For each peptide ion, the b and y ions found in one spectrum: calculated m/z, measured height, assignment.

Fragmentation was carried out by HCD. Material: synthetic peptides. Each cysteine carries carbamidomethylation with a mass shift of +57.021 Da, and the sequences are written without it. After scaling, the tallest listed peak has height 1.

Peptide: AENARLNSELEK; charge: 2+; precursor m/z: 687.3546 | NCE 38
x=147.113, height=0.44, annotation=y1+ / x=201.087, height=0.16, annotation=b2+ / x=276.155, height=0.22, annotation=y2+ / x=315.130, height=0.05, annotation=b3+ /
x=385.201, height=0.02, annotation=b7++ / x=386.167, height=0.03, annotation=b4+ / x=389.239, height=0.13, annotation=y3+ / x=428.717, height=0.04, annotation=b8++ /
x=493.239, height=0.03, annotation=b9++ / x=518.282, height=0.03, annotation=y4+ / x=542.268, height=0.11, annotation=b5+ / x=587.315, height=0.06, annotation=y10++ /
x=605.314, height=0.04, annotation=y5+ / x=651.836, height=0.02, annotation=y11++ / x=655.352, height=0.05, annotation=b6+ / x=719.357, height=0.03, annotation=y6+ /
x=769.395, height=0.12, annotation=b7+ / x=832.441, height=0.03, annotation=y7+ / x=856.427, height=0.15, annotation=b8+ / x=985.470, height=1.00, annotation=b9+ /
x=988.542, height=0.01, annotation=y8+ / x=1059.579, height=0.01, annotation=y9+ / x=1098.554, height=0.19, annotation=b10+ / x=1173.622, height=0.04, annotation=y10+ /
x=1227.596, height=0.19, annotation=b11+

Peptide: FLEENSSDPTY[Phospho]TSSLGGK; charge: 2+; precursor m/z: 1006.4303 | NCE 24
x=261.160, height=0.47, annotation=b2+ / x=390.202, height=0.18, annotation=b3+ / x=461.272, height=0.07, annotation=y5+ / x=519.245, height=0.18, annotation=b4+ /
x=548.304, height=0.08, annotation=y6+ / x=633.288, height=0.07, annotation=b5+ / x=649.352, height=0.30, annotation=y7+ / x=720.320, height=0.08, annotation=b6+ /
x=811.833, height=0.10, annotation=y15++ / x=876.354, height=0.21, annotation=y16++ / x=892.381, height=0.07, annotation=y8+ / x=922.379, height=0.36, annotation=b8+ /
x=1090.482, height=1.00, annotation=y10+ / x=1205.509, height=0.35, annotation=y11+ / x=1292.541, height=0.31, annotation=y12+ / x=1363.509, height=0.06, annotation=b11+ /
x=1379.573, height=0.31, annotation=y13+ / x=1493.616, height=0.18, annotation=y14+

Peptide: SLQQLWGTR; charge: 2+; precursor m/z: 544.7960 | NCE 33
x=175.119, height=0.31, annotation=y1+ / x=201.123, height=0.65, annotation=b2+ / x=276.167, height=0.08, annotation=y2+ / x=316.679, height=0.03, annotation=y5++ /
x=329.182, height=0.18, annotation=b3+ / x=333.188, height=0.64, annotation=y3+ / x=444.738, height=0.06, annotation=y7++ / x=457.241, height=0.11, annotation=b4+ /
x=519.267, height=1.00, annotation=y4+ / x=570.325, height=0.07, annotation=b5+ / x=632.352, height=0.58, annotation=y5+ / x=760.410, height=0.94, annotation=y6+ /
x=888.469, height=0.88, annotation=y7+

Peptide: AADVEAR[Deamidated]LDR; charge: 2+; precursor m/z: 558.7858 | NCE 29
x=143.081, height=0.44, annotation=b2+ / x=175.119, height=0.17, annotation=y1+ / x=258.108, height=1.00, annotation=b3+ / x=290.146, height=0.15, annotation=y2+ /
x=357.177, height=0.16, annotation=b4+ / x=403.230, height=0.27, annotation=y3+ / x=486.219, height=0.10, annotation=b5+ / x=557.257, height=0.06, annotation=b6+ /
x=560.315, height=0.18, annotation=y4+ / x=631.352, height=0.68, annotation=y5+ / x=760.395, height=0.97, annotation=y6+ / x=859.463, height=0.26, annotation=y7+ /
x=974.490, height=0.41, annotation=y8+